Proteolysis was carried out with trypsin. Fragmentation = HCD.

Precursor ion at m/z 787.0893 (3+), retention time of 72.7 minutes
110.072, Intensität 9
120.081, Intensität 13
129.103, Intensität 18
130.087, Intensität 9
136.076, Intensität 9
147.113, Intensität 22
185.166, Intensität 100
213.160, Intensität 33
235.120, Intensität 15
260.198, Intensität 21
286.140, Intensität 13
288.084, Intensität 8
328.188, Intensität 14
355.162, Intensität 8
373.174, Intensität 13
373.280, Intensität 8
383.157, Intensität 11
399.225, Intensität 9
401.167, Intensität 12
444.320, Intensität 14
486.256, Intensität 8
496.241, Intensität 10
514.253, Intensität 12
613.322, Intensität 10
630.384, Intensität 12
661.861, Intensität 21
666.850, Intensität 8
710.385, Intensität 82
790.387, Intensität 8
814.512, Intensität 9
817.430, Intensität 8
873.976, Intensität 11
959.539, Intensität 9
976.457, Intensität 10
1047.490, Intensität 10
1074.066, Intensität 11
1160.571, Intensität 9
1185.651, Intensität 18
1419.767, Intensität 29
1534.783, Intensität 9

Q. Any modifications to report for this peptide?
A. Yes, it is modified: deamidation on N4.

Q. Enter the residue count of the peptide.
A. The peptide has 22 residues.

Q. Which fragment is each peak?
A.
* 147.11 = y1 +K
* 260.20 = y2 +L
* 373.28 = y3 +L
* 444.32 = y4 +A
* 630.38 = y6 +AD
* 814.51 = y8 +AI
* 1185.65 = y11 +DQQ
* 661.86 = y12²⁺ +H
* 1419.77 = y13 +P
* 710.39 = y13²⁺
* 1534.78 = y14 +D
* 817.43 = y15²⁺ +V
* 873.98 = y16²⁺ +L
* 1074.07 = y20²⁺
* 213.16 = b2 +VL
* 328.19 = b3 +D
* 613.32 = b6 +N[Deamidated]GL
* 129.10 = y1-H2O
* 130.09 = y1-NH3
* 185.17 = a2
* 235.12 = int PH
* 286.14 = int N[Deamidated]GL
* 288.08 = int DN[Deamidated]G
* 399.23 = int N[Deamidated]GLL
* 401.17 = int LDN[Deamidated]G
* 110.07 = H immonium

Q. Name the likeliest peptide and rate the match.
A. VLDN[Deamidated]GLLVDPHDQQAIADALLK
Reliability: high

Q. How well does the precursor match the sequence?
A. m/z calculated: 787.0883. Resulting error: +1.3 ppm.

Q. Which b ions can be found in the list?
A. b2, b3 and b6.